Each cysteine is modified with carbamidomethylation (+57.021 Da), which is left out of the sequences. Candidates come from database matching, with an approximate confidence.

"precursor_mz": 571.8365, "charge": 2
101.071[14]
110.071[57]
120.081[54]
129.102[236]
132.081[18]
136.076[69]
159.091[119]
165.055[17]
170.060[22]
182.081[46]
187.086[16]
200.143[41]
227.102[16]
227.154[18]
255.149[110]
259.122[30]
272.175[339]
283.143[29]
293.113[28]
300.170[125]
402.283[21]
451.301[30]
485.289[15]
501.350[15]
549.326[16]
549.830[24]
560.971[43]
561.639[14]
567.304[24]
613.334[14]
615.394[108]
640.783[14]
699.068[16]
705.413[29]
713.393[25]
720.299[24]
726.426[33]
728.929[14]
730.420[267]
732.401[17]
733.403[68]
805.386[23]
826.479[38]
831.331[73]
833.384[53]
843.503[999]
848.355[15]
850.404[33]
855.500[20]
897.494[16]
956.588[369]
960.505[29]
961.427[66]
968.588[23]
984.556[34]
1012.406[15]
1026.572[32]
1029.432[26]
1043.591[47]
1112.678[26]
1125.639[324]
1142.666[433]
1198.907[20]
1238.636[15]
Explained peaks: 159.091 is imm. W; 272.175 is a2; 300.170 is b2; 402.283 is y3; 501.350 is y4; 615.394 is y5; 713.393 is y6-NH3; 730.420 is y6; 826.479 is y7-NH3; 843.503 is y7; 897.494 is b7; 956.588 is y8; 1142.666 is precursor
Candidate sequences: {"WLLDNVRKV": "firm"}
Elemental formula: C53H87N15O13
Mass error: -2.0 ppm
Cleavages seen: 7 of 8

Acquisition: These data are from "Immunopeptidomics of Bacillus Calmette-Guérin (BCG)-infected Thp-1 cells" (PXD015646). Sample details: organism: Homo sapiens infected with Mycobacterium bovis BCG; strain: THP-1; material: macrophage-like cells (PMA-differentiated); treatment: infection with BCG-GFP; extract: HLA class I-bound peptides (W6/32 immunoprecipitation); fraction: pooled even HPLC fractions. Note that the peptides were measured with no protease digestion. Instrument used: Orbitrap Fusion Lumos.